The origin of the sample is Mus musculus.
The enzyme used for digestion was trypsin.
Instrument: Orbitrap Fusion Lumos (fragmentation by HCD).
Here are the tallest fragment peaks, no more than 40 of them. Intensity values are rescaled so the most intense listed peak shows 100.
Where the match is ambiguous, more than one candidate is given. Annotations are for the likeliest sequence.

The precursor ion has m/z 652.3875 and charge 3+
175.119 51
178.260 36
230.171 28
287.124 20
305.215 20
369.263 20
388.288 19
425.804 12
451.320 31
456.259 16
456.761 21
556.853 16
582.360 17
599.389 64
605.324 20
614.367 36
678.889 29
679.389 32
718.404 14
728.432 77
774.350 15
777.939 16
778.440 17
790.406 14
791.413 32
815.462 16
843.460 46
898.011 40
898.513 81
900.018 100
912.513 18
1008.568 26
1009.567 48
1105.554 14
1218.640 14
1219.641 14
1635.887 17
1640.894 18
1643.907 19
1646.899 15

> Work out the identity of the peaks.
  728.432 y6
  599.389 y5
  175.119 y1
  843.460 y7
  614.367 b5^2+
  679.389 b6^2+ M+1
  678.889 b6^2+
  305.215 whole tag
  369.263 b1^2+
  582.360 y5-NH3
  778.440 b8^2+ M+1
  556.853 b4^2+
  777.939 b8^2+
  1219.641 y10 M+1
  1105.554 y9
  1218.640 y10
  718.404 b7-H2O^2+
  425.804 b2^2+

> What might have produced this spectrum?
[TMTpro]-K[TMTpro]IFDDEPTIIR (confidence 0.99)